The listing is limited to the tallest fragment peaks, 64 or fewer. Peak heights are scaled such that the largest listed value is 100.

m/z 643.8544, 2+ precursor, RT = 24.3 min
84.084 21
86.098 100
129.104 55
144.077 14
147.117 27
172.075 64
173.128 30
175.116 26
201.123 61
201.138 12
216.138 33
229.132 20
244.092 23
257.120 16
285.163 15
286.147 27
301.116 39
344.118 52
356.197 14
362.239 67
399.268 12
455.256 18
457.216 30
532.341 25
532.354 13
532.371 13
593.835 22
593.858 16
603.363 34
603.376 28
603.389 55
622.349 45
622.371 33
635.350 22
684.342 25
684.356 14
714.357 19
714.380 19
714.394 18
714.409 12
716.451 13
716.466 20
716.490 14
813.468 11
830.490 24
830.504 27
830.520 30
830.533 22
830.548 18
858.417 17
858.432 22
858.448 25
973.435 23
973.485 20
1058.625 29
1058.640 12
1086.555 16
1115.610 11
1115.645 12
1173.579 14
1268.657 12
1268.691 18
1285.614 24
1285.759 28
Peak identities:
immonium L/I: 86.098
y3: 362.239
b2: 172.075
b4: 344.118
y10: 1058.625
y6: 603.376
y8: 830.504
b7: 684.342
y5: 532.341
int. AGD: 244.092
y12++: 593.835
parent-NH3++: 635.350
y7: 716.466
a2: 144.077
y11: 1115.645
y8-NH3: 813.468
Rank 1: [Carbamyl]-GAGDLNIAGISKK, probability 0.85
Modifications: carbamylation on the N-terminus
Elemental formula: C54H95N17O19
Precursor error: -3.7 ppm
Matched intensity: 33%
Bonds covered: 9 of 12
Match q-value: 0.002
Organism: Streptomyces globisporus
Measured neutral mass: 1285.694 Da

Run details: Taxonomy: Streptomyces globisporus. Mycelium sonicated in ammonium bicarbonate, TCA/acetone precipitation, DTT reduction, iodoacetamide alkylation, trypsin/LysC digestion; microflow C18 LC (90 min gradient) on a TripleTOF 5600, positive ESI, data-dependent acquisition. Recorded for this sample: material: mycelium; setting: rhizosphere isolate of wild medicinal plants; medium: ISP-4 broth; time: 3 days growth; extract: intracellular proteins, tryptic digest. Digestion: trypsin. Spectra from TripleTOF 5600.